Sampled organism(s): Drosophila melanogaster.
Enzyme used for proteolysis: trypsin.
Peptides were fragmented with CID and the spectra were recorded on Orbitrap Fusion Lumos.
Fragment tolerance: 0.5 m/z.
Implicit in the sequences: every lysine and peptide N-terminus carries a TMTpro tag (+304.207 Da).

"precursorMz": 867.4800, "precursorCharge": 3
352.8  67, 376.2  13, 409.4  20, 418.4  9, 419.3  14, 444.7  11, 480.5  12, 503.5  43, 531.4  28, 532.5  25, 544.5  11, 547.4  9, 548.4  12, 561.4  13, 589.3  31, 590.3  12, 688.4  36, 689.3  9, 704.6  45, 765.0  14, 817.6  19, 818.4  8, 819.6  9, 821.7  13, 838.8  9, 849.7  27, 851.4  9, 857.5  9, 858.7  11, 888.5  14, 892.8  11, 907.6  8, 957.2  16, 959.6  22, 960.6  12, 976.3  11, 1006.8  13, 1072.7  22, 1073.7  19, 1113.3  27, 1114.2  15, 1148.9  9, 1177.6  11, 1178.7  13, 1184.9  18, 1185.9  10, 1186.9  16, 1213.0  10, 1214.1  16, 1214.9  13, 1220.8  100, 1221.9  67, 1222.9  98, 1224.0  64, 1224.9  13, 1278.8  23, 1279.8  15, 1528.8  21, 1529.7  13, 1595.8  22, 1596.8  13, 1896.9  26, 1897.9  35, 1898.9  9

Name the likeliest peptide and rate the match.
AGGVVEAAISYTGDVSDPKR, probability 0.99

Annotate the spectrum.
352.8	y3 2+
704.6	y3 or y17 3+
503.5	y6 2+
688.4	b5
1897.9	b17 13C
589.3	b4 or y8 2+
1113.3	y19 2+
1896.9	b17
1278.8	y9
959.6	b8
1072.7	b9
1595.8	b14
1528.8	y11
409.4	b6 2+
1073.7	b9 13C
817.6	b6
957.2	y15 2+
1214.1	b19 2+
1279.8	y9 13C
765.0	y11 2+
888.5	b7
1529.7	y11 13C
376.2	b1
821.7	y12 2+
1596.8	b14 13C
1006.8	y16 2+
960.6	b8 13C
1177.6	y8
892.8	y14 2+
689.3	b5 13C
819.6	y4

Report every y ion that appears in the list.
y3, y4, y6, y8, y9, y11, y12, y14, y15, y16 and y19.

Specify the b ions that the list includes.
b1, b5, b6, b7, b8, b9, b14, b17 and b19.

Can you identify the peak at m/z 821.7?
The peak at m/z 821.7 comes from y12 2+, that is, the last 12 residues (ISYTGDVSDPKR), charge 2+.